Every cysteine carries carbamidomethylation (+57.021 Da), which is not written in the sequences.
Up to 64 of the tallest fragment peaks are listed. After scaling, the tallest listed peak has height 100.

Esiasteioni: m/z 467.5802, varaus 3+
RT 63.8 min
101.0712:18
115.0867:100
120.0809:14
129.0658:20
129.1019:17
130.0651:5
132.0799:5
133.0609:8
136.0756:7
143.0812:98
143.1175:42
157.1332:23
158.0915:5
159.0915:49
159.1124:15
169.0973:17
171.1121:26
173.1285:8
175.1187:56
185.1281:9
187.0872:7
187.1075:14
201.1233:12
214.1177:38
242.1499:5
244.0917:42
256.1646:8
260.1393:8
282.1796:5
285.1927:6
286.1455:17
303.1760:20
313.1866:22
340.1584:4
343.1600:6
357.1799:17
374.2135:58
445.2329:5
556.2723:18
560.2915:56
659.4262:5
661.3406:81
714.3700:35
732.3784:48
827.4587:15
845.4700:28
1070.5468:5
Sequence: AAAVDQLATWAQR
Est. probability: 99%
Modified residues: none | Error: -1.5 ppm | Explained intensity: 78% | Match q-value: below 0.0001 | Neutral mass: 1399.719 Da
Interpreted peaks: 101.0712 = Imm-Q | 115.0867 = a2 | 143.0812 = b2 | 143.1175 = int. AV-CO | 157.1332 = int. LA-CO | 158.0915 = y1-NH3 | 159.0915 = Imm-W | 171.1121 = int. AV | 175.1187 = y1 | 185.1281 = int. LA | 214.1177 = b3 | 242.1499 = int. QL | 244.0917 = int. DQ | 285.1927 = a4 | 303.1760 = y2 | 313.1866 = b4 | 343.1600 = int. VDQ | 374.2135 = y3 | 556.2723 = b6 | 560.2915 = y4 | 661.3406 = y5 | 714.3700 = y6-H2O | 732.3784 = y6 | 827.4587 = y7-H2O

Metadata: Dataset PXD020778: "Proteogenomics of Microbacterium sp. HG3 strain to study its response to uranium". The sample was sourced from Microbacterium sp. The protease here was trypsin. The peptides were measured on Q Exactive HF.